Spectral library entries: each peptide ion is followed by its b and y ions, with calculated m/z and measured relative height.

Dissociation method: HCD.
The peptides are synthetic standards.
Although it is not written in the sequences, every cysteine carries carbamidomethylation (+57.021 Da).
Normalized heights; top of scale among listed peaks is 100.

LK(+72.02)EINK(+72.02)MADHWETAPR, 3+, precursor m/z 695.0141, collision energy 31
175.119 35 y1
222.129 1 b3²⁺
272.172 37 y2
287.153 6 y5²⁺
314.207 100 b2
343.209 30 y3
380.193 4 y6²⁺
435.750 2 b6²⁺
443.250 66 b3
444.257 70 y4
448.722 16 y7²⁺
501.270 37 b7²⁺
506.236 7 y8²⁺
541.754 11 y9²⁺
573.299 42 y5
607.275 26 y10²⁺
670.377 18 b5
707.333 27 y11²⁺
759.378 55 y6
764.354 54 y12²⁺
820.393 6 b12²⁺
820.896 61 y13²⁺
870.493 4 b6
885.417 93 y14²⁺
896.437 38 y7
906.435 3 b14²⁺
985.475 9 y15²⁺
1001.534 7 b7
1011.464 21 y8
1072.571 3 b8
1082.501 29 y9
1213.542 21 y10
1413.658 3 y11

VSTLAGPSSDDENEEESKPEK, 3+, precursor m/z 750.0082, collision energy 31
147.113 100 y1
187.108 20 b2
276.155 59 y2
288.155 37 b3
373.208 93 y3
401.239 10 b4
488.235 4 y8²⁺
501.303 22 y4
588.335 14 y5
609.778 15 y10²⁺
626.351 5 b7
717.378 17 y6
724.805 8 y12²⁺
811.837 17 y14²⁺
846.420 5 y7
860.363 30 y15²⁺
888.874 73 y16²⁺
915.442 4 b10
924.393 47 y17²⁺
938.408 7 b18²⁺
980.935 15 y18²⁺
1051.456 2 b20²⁺
1074.974 13 y20²⁺
1089.506 25 y9
1218.548 11 y10
1535.634 3 y13
1776.741 8 y16

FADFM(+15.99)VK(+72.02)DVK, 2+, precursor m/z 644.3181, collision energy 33
147.113 57 y1
219.113 100 b2
246.181 66 y2
334.140 88 b3
361.208 40 y3
561.324 79 y4
660.393 85 y5
807.428 63 y6
954.496 39 y7
1069.523 84 y8
1140.561 35 y9

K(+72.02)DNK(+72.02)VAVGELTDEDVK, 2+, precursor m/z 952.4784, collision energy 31
147.113 19 y1
246.181 24 y2
316.150 41 b2
361.208 10 y3
430.193 59 b3
478.756 2 b8²⁺
490.251 21 y4
543.277 1 b9²⁺
605.278 15 y5
630.309 92 b4
650.343 2 b11²⁺
706.325 21 y6
729.378 26 b5
800.415 17 b6
819.409 20 y7
852.420 2 y15²⁺
899.483 9 b7
948.452 7 y8
956.505 1 b8
1005.474 93 y9
1085.547 1 b9
1104.542 39 y10
1175.579 100 y11
1198.631 1 b10
1274.647 47 y12
1474.764 6 y13
1588.807 3 y14
1703.833 1 y15

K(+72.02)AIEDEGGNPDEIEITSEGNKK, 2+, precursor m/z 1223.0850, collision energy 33
272.160 100 b2
385.245 82 b3
446.272 24 y4
514.287 21 b4
629.314 22 b5
662.347 45 y6
763.394 70 y7
876.479 14 y8
1005.521 31 y9
1118.605 17 y10
1247.648 13 y11
1459.728 36 y13

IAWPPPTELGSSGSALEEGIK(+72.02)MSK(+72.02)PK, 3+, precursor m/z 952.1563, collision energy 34
147.113 16 y1
185.128 12 b2
244.166 100 y2
371.208 14 b3
431.739 3 y6²⁺
444.282 51 y3
468.261 15 b4
488.281 1 y7²⁺
531.314 32 y4
565.313 4 b5
662.354 36 y5
662.366 36 b6
862.470 42 y6
892.456 5 b8
975.554 9 y7
1005.540 4 b9
1032.576 32 y8
1062.562 2 b10
1145.578 2 y21²⁺
1161.618 26 y9
1194.104 5 y22²⁺
1242.630 7 y23²⁺
1290.661 20 y10
1293.647 4 b13
1380.679 2 b14
1403.745 10 y11
1451.717 6 b15
1474.782 2 y12
1564.801 1 b16
1992.991 2 b20

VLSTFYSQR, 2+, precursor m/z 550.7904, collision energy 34
175.119 100 y1
213.160 16 b2
303.178 28 y2
390.210 12 y3
401.239 14 b4
553.273 26 y4
700.341 30 y5
801.389 11 y6
888.421 86 y7
926.462 16 b8
1001.505 15 y8

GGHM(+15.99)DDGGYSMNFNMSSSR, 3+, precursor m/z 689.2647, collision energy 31
115.050 2 b2
175.119 47 y1
252.109 10 b3
262.151 20 y2
341.153 3 y6²⁺
343.614 1 b7²⁺
349.183 21 y3
372.124 1 b8²⁺
399.145 4 b4
414.687 3 y7²⁺
436.215 53 y4
453.656 1 b9²⁺
497.172 9 b10²⁺
514.171 4 b5
567.255 42 y5
619.714 4 b12²⁺
629.198 7 b6
681.298 100 y6
686.220 8 b7
693.248 12 b13²⁺
743.241 37 b8
750.269 1 b14²⁺
828.367 53 y7
906.305 25 b9
942.410 73 y8
993.337 27 b10
1073.450 27 y9
1124.377 6 b11
1160.482 8 y10
1238.420 9 b12
1380.567 1 y12
1385.489 1 b13

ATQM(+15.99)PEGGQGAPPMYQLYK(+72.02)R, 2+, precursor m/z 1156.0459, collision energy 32
175.119 13 y1
301.151 21 b3
375.235 13 y2
448.186 28 b4
538.298 9 y3
545.239 1 b5
651.382 2 y4
674.281 9 b6
698.358 4 y11²⁺
731.303 3 b7
762.387 1 y12²⁺
779.441 2 y5
788.324 3 b8
932.457 14 y16²⁺
942.504 12 y6
1005.974 1 y17²⁺
1044.442 19 b11
1073.545 2 y7
1170.598 7 y8
1267.650 100 y9
1338.688 5 y10
1395.709 22 y11
1523.767 6 y12
1580.789 1 y13
1637.810 6 y14
1766.853 6 y15
1863.906 17 y16

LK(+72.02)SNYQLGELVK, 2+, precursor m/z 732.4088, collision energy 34
147.113 20 y1
246.181 10 y2
314.207 35 b2
359.265 8 y3
401.239 10 b3
488.308 4 y4
515.282 2 b4
545.329 24 y5
658.413 19 y6
675.867 3 y11²⁺
678.346 2 b5
786.472 12 y7
806.404 3 b6
919.488 2 b7
949.535 15 y8
976.510 2 b8
1063.578 17 y9
1105.552 2 b9
1150.610 100 y10
1350.726 4 y11

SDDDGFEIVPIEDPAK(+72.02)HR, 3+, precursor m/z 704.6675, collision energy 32
175.119 64 y1
203.066 99 b2
292.169 3 y4²⁺
318.093 19 b3
340.696 14 y5²⁺
398.209 3 y6²⁺
433.120 11 b4
462.730 3 y7²⁺
490.142 6 b5
512.294 12 y3
519.272 7 y8²⁺
567.799 94 y9²⁺
583.331 11 y4
617.333 34 y10²⁺
637.210 1 b6
673.875 4 y11²⁺
680.384 99 y5
738.396 1 y12²⁺
766.253 9 b7
795.411 24 y6
840.441 2 y14²⁺
879.337 5 b8
897.955 5 y15²⁺
900.912 19 b16²⁺
924.453 26 y7
955.468 1 y16²⁺
978.405 1 b9
1012.982 4 y17²⁺
1037.537 10 y8
1134.590 100 y9
1233.659 12 y10
1346.743 4 y11
1475.785 1 y12

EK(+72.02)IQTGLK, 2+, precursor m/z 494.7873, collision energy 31
147.113 24 y1
260.197 5 y2
273.666 1 y5²⁺
286.158 1 b4²⁺
317.218 21 y3
330.166 20 b2
330.208 2 y6²⁺
336.682 1 b5²⁺
418.266 48 y4
430.266 6 y7²⁺
443.250 4 b3
546.325 48 y5
571.309 1 b4
659.409 100 y6
729.378 1 b6
842.462 1 b7
859.525 4 y7

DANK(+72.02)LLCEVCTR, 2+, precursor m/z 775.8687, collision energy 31
175.119 100 y1
187.071 18 b2
276.167 11 y2
301.114 15 b3
469.215 6 y7²⁺
501.230 40 b4
614.314 16 b5
625.815 3 y9²⁺
727.398 1 b6
887.429 2 b7
1050.507 7 y8
1115.540 4 b9
1250.623 2 y9
1364.666 5 y10